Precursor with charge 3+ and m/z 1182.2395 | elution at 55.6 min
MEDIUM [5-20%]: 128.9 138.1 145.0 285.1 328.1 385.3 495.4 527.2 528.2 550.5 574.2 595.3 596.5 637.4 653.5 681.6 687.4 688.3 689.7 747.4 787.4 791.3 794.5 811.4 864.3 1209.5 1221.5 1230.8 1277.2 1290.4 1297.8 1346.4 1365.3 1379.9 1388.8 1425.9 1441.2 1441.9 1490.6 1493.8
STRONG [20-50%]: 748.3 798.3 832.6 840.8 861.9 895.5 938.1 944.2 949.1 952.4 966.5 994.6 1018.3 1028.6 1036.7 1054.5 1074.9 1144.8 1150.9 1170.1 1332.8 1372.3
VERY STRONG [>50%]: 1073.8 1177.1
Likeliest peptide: NKEQHLSENEPVDTNSDNNLFTDTDLKSIVK
Est. probability: 90%
Chemical formula: C149H238N42O58
Monoisotopic mass: 3543.6965 Da
Error: +0.0 ppm
Neutral mass: 3543.697 Da
Order taken from the database: N1-H5, L6-E8, N9-E10, P11-T14, N15-S16, D17-N18, L20-T22, D23-T24, K27-K31
Peak labels: 574.2: y5; 637.4: b5; 687.4: y6; 747.4: y13(2+) or y20(3+); 811.4: b14(2+); 861.9: y15(2+); 966.5: b8; 1018.3: y9; 1209.5: b10; 1290.4: y23(2+); 1372.3: b24(2+); 1379.9: y12; 1493.8: y13

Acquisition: Sample organism: Homo sapiens. The proteins were cleaved with trypsin. Tandem mass spectra were obtained on Orbitrap Fusion by means of HCD fragmentation. The fragment scans are low resolution (about ±0.5 m/z).